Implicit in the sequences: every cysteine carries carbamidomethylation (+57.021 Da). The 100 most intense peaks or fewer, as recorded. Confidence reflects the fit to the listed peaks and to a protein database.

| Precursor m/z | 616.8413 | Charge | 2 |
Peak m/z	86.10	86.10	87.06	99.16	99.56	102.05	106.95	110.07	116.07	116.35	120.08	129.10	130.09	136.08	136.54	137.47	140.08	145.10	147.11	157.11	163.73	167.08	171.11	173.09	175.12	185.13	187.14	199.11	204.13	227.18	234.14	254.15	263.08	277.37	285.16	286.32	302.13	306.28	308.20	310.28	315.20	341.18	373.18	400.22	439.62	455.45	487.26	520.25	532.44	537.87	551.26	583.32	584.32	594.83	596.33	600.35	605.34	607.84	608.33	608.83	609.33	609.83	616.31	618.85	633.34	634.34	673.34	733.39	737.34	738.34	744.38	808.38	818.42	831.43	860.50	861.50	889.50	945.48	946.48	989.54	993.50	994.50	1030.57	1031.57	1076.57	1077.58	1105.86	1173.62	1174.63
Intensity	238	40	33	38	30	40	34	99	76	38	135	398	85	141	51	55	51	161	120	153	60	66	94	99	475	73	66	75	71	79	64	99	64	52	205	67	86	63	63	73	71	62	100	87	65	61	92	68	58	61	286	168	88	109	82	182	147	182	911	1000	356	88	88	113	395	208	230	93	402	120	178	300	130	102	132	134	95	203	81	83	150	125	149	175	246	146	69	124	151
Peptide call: RSEFIPTNLR
Conf.: 99%
Theoretical neutral mass: 1231.6673 Da
Precursor error: +0.6 ppm
Matched intensity: 48%
Cleavage: one end was not made by the enzyme
Stretches of unproven order: P6-T7
Ions assigned: 175.12 is y1+ | 600.35 is y5+ | 860.50 is y7+ | 989.54 is y8+ | 1076.57 is y9+ | 373.18 is b3+ | 520.25 is b4+ | 633.34 is b5+ | 831.43 is b7+ | 945.48 is b8+ | 157.11 is y1-H2O+ | 583.32 is y5-NH3+ | 605.34 is a5+ | 607.84 is prec-H2O++ | 608.33 is prec-NH3++ | 86.10 is imm(L/I) | 87.06 is imm(N) | 102.05 is imm(E) | 120.08 is imm(F) | 584.32 is y5-NH3+ isotope | 608.83 is prec-NH3++ isotope | 609.33 is prec-NH3++ 2nd isotope | 609.83 is prec-NH3++ 3rd isotope | 634.34 is b5+ isotope | 861.50 is y7+ isotope | 946.48 is b8+ isotope | 1077.58 is y9+ isotope

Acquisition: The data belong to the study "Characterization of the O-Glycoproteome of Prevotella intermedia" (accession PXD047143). Sample species: Prevotella intermedia ATCC 25611 = DSM 20706. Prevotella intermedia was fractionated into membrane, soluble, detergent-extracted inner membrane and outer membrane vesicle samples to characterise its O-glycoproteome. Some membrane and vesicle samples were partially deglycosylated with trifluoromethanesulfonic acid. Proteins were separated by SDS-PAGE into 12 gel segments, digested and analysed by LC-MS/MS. Digestion protease: trypsin. Instrument used: Orbitrap Fusion Lumos.